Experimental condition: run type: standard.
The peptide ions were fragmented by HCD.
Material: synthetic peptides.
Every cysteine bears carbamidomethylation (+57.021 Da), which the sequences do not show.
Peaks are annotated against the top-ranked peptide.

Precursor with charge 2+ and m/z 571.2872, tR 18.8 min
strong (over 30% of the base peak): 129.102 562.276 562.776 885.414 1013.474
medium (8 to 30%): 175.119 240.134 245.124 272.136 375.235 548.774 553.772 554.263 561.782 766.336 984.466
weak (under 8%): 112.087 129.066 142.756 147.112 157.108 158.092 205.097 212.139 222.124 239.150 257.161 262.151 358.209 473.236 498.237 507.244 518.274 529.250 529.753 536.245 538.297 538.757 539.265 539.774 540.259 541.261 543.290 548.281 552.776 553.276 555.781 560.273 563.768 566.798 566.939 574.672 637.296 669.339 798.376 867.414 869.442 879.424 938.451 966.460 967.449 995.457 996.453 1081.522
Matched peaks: 175.12: y1 +R, 262.15: y2 +S, 375.24: y3 +I, 538.30: y4 +Y, 669.34: y5 +M, 798.38: y6 +E, 885.41: y7 +S, 1013.47: y8 +Q, 507.24: y8^2, 257.16: b2 +KQ, 473.24: b4 +SE, 967.45: b8, 157.11: y1-18, 158.09: y1-17, 245.12: y2-17, 358.21: y3-17, 995.46: y8-18, 996.45: y8-17, 498.24: y8-18^2, 239.15: b2-18, 240.13: b2-17, 562.28: parent-18^2, 562.78: parent-17^2, 112.09: imm. R-17
Shortlist:
1. KQSEMYISR: 99%
Modified residues: none
Calculated monoisotopic mass: 1140.5597 Da
Error: +0.1 ppm
Matched intensity: 63%
Backbone bonds with an ion: 8 of 8
Precursor neutral mass: 1140.560 Da
Order taken from the database: none